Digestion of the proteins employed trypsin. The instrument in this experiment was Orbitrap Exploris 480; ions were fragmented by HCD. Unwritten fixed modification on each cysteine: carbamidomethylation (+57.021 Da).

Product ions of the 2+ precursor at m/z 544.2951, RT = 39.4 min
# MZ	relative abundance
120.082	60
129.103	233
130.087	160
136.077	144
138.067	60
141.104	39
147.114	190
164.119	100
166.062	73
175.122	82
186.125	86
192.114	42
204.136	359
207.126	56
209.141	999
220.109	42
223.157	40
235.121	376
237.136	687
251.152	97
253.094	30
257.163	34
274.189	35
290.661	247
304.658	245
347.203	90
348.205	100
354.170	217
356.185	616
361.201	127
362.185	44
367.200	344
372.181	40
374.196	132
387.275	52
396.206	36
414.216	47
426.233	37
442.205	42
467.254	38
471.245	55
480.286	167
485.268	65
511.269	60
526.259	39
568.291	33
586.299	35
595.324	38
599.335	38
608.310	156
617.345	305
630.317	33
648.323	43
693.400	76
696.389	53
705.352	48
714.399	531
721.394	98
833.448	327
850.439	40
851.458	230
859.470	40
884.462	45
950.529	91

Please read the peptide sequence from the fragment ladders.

The precursor is at m/z 544.2951, its charge is 2+, and its neutral mass is 1086.576 Da.

In the y series, reading runs from the C-terminus and begins at water plus a proton (19.018):
y1 147.114: +128.096 = K
y2 204.136: +57.022 = G
y3 367.200: +163.064 = Y
y4 480.286: +113.086 = L/I
y5 617.345: +137.059 = H
y6 714.399: +97.054 = P
y7 851.458: +137.059 = H
y8 950.529: +99.071 = V
Gap from the last y ion to MH+: 137.05 = H

b series (read from the N-terminus; start 1.007, a proton):
b2 237.136: +236.129 = a mass that would fit H + V
b3 374.196: +137.060 = H
b4 471.245: +97.049 = P
b5 608.310: +137.065 = H
b6 721.394: +113.084 = L/I
b7 884.462: +163.068 = Y
The whole peptide (MH+ - H2O) lies 185.11 above the last b ion, matching a mass that would fit G + K

Match = HVHPHLYGK, mass (calc.) = 1086.572 Da. Caveat: nothing in these steps tells L from I.

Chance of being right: 99%
Peaks accounted for: {"209.141": "a2", "237.136": "b2", "356.185": "b3-H2O", "714.399": "y6", "235.121": "internal HP", "204.136": "y2", "367.200": "y3", "617.345": "y5", "304.658": "b5²⁺", "129.103": "y1-H2O", "851.458": "y7", "147.114": "y1", "480.286": "y4", "130.087": "y1-NH3", "608.310": "b5", "136.077": "imm. Y", "374.196": "b3", "361.201": "b6²⁺", "348.205": "internal PHL", "721.394": "b6", "251.152": "internal HL", "950.529": "y8", "186.125": "y2-H2O", "693.400": "a6", "485.268": "internal HPHL", "511.269": "internal PHLY", "207.126": "internal HP-CO", "471.245": "b4", "414.216": "internal HLY", "884.462": "b7", "372.181": "internal HPH", "223.157": "internal HL-CO", "467.254": "y8-NH3²⁺", "426.233": "y7²⁺", "568.291": "internal PHLYG"}